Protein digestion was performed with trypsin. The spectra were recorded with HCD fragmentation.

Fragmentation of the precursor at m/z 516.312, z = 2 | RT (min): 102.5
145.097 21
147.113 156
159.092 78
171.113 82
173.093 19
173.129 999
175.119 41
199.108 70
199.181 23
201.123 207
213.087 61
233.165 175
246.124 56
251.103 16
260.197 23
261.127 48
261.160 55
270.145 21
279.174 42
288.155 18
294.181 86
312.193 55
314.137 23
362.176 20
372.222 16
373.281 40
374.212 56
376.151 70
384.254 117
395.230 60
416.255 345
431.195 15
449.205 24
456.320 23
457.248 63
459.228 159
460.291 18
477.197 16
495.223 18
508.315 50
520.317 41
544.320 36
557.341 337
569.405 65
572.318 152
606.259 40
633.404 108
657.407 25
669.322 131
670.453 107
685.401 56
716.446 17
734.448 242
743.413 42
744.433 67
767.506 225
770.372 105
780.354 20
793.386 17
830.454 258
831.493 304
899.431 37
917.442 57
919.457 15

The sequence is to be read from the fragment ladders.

The precursor at m/z 516.312, charge 2+, has a neutral mass of 1030.609 Da.

Series: y; read from: C-terminus; start: water plus a proton (19.018):
y1 147.113: +128.095 = K
y2 260.197: +113.084 = L/I
y3 373.281: +113.084 = L/I
y4 520.317: +147.036 = M(+15.99)
y5 633.404: +113.087 = L/I
y6 734.448: +101.044 = T
Mass difference, last y ion to MH+: 297.17 = a gap of unknown composition

Sequence with mass gaps: {297.17}TLM(ox)LLK. L is written for L/I.

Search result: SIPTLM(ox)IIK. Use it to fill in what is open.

297.17: SIP, 297.169 by calculation
Calculated mass 1030.610 Da; observed 1030.609 Da.

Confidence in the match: 99%
Peak assignments: 147.113 = y1; 171.113 = int. PT-CO; 173.129 = a2; 199.108 = int. PT; 201.123 = b2; 260.197 = y2; 261.127 = int. LM(ox); 312.193 = int. IPT; 362.176 = int. TLM(ox); 373.281 = y3; 374.212 = int. LM(ox)I; 384.254 = y7-CH4SO^2; 416.255 = y7^2; 456.320 = y4-CH4SO; 459.228 = int. PTLM(ox); 520.317 = y4; 569.405 = y5-CH4SO; 633.404 = y5; 670.453 = y6-CH4SO; 685.401 = int. PTLM(ox)II; 716.446 = y6-H2O; 734.448 = y6; 767.506 = y7-CH4SO
Probable co-eluting peptide: IFTPDYFK, charge 2, m/z 515.77; its peaks: 261.160 = b2; 294.181 = y2; 457.248 = y3; 669.322 = y5; 770.372 = y6; 917.442 = y7